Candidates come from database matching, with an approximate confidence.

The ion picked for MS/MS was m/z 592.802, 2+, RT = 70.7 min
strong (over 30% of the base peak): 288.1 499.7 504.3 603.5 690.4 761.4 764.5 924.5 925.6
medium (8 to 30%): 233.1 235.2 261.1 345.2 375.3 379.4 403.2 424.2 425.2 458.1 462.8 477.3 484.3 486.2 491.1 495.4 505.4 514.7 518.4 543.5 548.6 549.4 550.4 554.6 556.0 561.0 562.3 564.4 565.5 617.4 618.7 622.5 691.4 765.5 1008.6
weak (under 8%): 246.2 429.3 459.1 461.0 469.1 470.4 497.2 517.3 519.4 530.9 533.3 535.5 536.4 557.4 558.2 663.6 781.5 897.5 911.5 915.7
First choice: LFYASVEEAR (prob. 99%)
Modifications: none | Elemental formula: C54H81N13O17 | Explained intensity: 45% | Cleavages seen: 7 of 9 | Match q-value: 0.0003 | Measured neutral mass: 1183.589 Da | Order taken from the database: L1-F2, A9-R10
Peak annotations: 246.2 -> y2, 261.1 -> b2, 375.3 -> y3, 424.2 -> b3, 425.2 -> b3 isotope, 462.8 -> y8++, 477.3 -> b4-H2O, 486.2 -> y4-H2O, 495.4 -> b4, 504.3 -> y4, 505.4 -> y4 isotope, 564.4 -> b5-H2O, 603.5 -> y5, 690.4 -> y6, 691.4 -> y6 isotope, 761.4 -> y7, 911.5 -> a8, 924.5 -> y8, 925.6 -> y8 isotope

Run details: The study's record names Triticum aestivum and [Pennisetum] glaucum subsp. monodii. Sample conditions: extract: total protein, SDS-PAGE pre-fractionated, in-gel tryptic digest. Digest: trypsin. Which instrument and fragmentation? LTQ Orbitrap Elite and CID. Fragments were measured at unit resolution, so match them within 0.5 m/z.